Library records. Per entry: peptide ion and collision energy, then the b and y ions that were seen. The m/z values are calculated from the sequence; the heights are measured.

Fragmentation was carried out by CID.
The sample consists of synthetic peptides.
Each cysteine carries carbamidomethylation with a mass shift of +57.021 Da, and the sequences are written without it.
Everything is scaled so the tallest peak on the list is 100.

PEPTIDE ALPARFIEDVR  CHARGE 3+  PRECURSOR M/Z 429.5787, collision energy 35
175.119 = 1 = y1
185.128 = 8 = b2
195.111 = 1 = y3^2
255.163 = 1 = b5^2
259.632 = 1 = y4^2
274.187 = 1 = y2
282.181 = 1 = b3
316.174 = 1 = y5^2
328.698 = 1 = b6^2
353.218 = 1 = b4
385.240 = 1 = b7^2
389.214 = 1 = y3
449.761 = 1 = b8^2
503.277 = 1 = y8^2
507.274 = 1 = b9^2
518.257 = 1 = y4
551.804 = 100 = y9^2
631.341 = 1 = y5
656.388 = 1 = b6
898.515 = 1 = b8
1005.548 = 1 = y8

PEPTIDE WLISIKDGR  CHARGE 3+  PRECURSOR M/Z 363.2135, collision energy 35
116.574 = 1 = y2^2
159.092 = 5 = imm. W
174.087 = 1 = y3^2
175.119 = 1 = y1
232.140 = 23 = y2
238.135 = 4 = y4^2
294.677 = 2 = y5^2
300.171 = 11 = b2
338.193 = 22 = y6^2
347.167 = 22 = y3
371.237 = 1 = b6^2
413.255 = 1 = b3
428.750 = 2 = b7^2
451.277 = 100 = y8^2
457.261 = 1 = b8^2
475.262 = 7 = y4
500.287 = 1 = b4
588.346 = 2 = y5
613.371 = 1 = b5
675.378 = 9 = y6
741.466 = 1 = b6
788.462 = 1 = y7

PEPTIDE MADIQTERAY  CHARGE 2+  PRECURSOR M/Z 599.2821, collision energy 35
182.081 = 5 = y1
203.085 = 9 = b2
253.118 = 11 = y2
318.112 = 51 = b3
384.188 = 2 = y6^2
409.219 = 23 = y3
431.196 = 30 = b4
440.730 = 1 = y7^2
473.227 = 26 = b8^2
498.243 = 2 = y8^2
508.745 = 55 = b9^2
533.762 = 4 = y9^2
538.262 = 27 = y4
559.254 = 20 = b5
639.310 = 74 = y5
660.302 = 9 = b6
767.368 = 100 = y6
789.345 = 6 = b7
880.452 = 20 = y7
945.446 = 27 = b8
995.479 = 38 = y8
1016.483 = 21 = b9
1066.516 = 8 = y9

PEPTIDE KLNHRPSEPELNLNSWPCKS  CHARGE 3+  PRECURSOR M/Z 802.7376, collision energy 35
234.145 = 1 = y2
242.186 = 1 = b2
246.118 = 1 = y4^2
325.198 = 1 = b5^2
339.157 = 1 = y5^2
356.229 = 1 = b3
394.175 = 3 = y3
417.241 = 1 = b7^2
481.762 = 9 = b8^2
491.228 = 28 = y4
493.288 = 2 = b4
496.237 = 1 = y8^2
553.258 = 1 = y9^2
594.810 = 8 = b10^2
609.800 = 1 = y10^2
649.389 = 5 = b5
651.352 = 9 = b11^2
674.322 = 1 = y11^2
677.308 = 6 = y5
708.373 = 11 = b12^2
722.848 = 5 = y12^2
746.442 = 1 = b6
764.340 = 6 = y6
787.369 = 1 = y13^2
821.937 = 9 = b14^2
830.885 = 1 = y14^2
833.474 = 1 = b7
865.453 = 11 = b15^2
878.383 = 7 = y7
879.412 = 8 = y15^2
957.462 = 4 = y16^2
958.492 = 100 = b16^2
962.517 = 6 = b8
991.467 = 4 = y8
1007.019 = 7 = b17^2
1025.992 = 4 = y17^2
1059.569 = 2 = b9
1083.013 = 16 = y18^2
1087.034 = 18 = b18^2
1105.510 = 5 = y9
1139.555 = 16 = y19^2
1151.082 = 1 = b19^2
1188.612 = 1 = b10
1218.594 = 3 = y10
1301.696 = 1 = b11
1347.636 = 1 = y11
1415.739 = 1 = b12
1444.689 = 4 = y12
1528.823 = 1 = b13
1573.732 = 1 = y13
1660.764 = 1 = y14
1729.898 = 1 = b15
1757.816 = 1 = y15
1915.977 = 1 = b16

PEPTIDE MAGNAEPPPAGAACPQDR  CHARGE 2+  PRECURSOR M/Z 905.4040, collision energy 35
290.146 = 1 = y2
374.149 = 1 = b4
418.204 = 1 = y3
445.186 = 1 = b5
515.257 = 9 = y4
521.740 = 1 = y10^2
570.267 = 3 = y11^2
574.229 = 11 = b6
618.793 = 29 = y12^2
671.282 = 2 = b7
675.288 = 6 = y5
683.314 = 1 = y13^2
718.833 = 1 = y14^2
746.325 = 4 = y6
775.854 = 1 = y15^2
817.362 = 1 = y7
839.884 = 1 = y17^2
865.387 = 1 = b9
874.384 = 6 = y8
936.424 = 2 = b10
945.421 = 1 = y9
1042.474 = 5 = y10
1064.483 = 3 = b12
1135.520 = 4 = b13
1139.526 = 4 = y11
1236.579 = 100 = y12
1295.551 = 6 = b14
1365.622 = 4 = y13
1436.659 = 1 = y14
1635.689 = 1 = b17

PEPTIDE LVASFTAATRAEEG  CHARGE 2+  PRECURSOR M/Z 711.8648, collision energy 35
205.082 = 2 = y2
213.160 = 3 = b2
284.197 = 3 = b3
334.124 = 4 = y3
367.177 = 1 = y7^2
371.229 = 3 = b4
405.162 = 8 = y4
453.220 = 1 = y9^2
509.788 = 7 = b10^2
518.297 = 7 = b5
545.306 = 8 = b11^2
561.263 = 21 = y5
570.270 = 1 = y11^2
605.789 = 4 = y12^2
609.828 = 23 = b12^2
619.345 = 13 = b6
655.323 = 4 = y13^2
662.310 = 22 = y6
674.349 = 100 = b13^2
690.382 = 12 = b7
733.348 = 24 = y7
761.419 = 7 = b8
804.385 = 16 = y8
862.467 = 10 = b9
905.432 = 25 = y9
1018.568 = 34 = b10
1052.501 = 7 = y10
1089.605 = 25 = b11
1139.533 = 8 = y11
1210.570 = 12 = y12
1218.648 = 46 = b12
1309.638 = 1 = y13

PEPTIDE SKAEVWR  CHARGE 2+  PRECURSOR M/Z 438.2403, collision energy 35
175.119 = 2 = y1
208.611 = 1 = b4^2
216.134 = 21 = b2
258.145 = 1 = b5^2
287.171 = 5 = b3
295.158 = 1 = y4^2
351.184 = 1 = b6^2
361.198 = 6 = y2
394.724 = 9 = y6^2
416.214 = 7 = b4
460.267 = 11 = y3
515.282 = 3 = b5
589.309 = 23 = y4
660.346 = 100 = y5
701.362 = 2 = b6
788.441 = 1 = y6

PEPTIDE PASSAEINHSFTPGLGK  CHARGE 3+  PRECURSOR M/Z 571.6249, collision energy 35
169.097 = 4 = b2
204.134 = 2 = y2
236.150 = 1 = y5^2
256.129 = 2 = b3
317.218 = 1 = y3
343.161 = 2 = b4
360.208 = 1 = y7^2
374.240 = 2 = y4
403.724 = 1 = y8^2
414.198 = 1 = b5
454.217 = 6 = b9^2
471.293 = 8 = y5
472.253 = 7 = y9^2
497.733 = 5 = b10^2
529.275 = 4 = y10^2
543.241 = 8 = b6
572.340 = 1 = y6
585.817 = 3 = y11^2
621.791 = 1 = b12^2
650.338 = 5 = y12^2
656.325 = 2 = b7
670.318 = 1 = b13^2
685.857 = 9 = y13^2
698.828 = 3 = b14^2
719.409 = 10 = y7
729.373 = 12 = y14^2
755.370 = 5 = b15^2
770.368 = 4 = b8
772.889 = 100 = y15^2
783.881 = 3 = b16^2
806.441 = 13 = y8
808.407 = 35 = y16^2
907.427 = 1 = b9
943.500 = 2 = y9
994.459 = 1 = b10
1057.542 = 2 = y10
1141.527 = 1 = b11
1170.627 = 1 = y11
1242.575 = 1 = b12
1299.669 = 1 = y12
1339.628 = 1 = b13
1396.649 = 1 = b14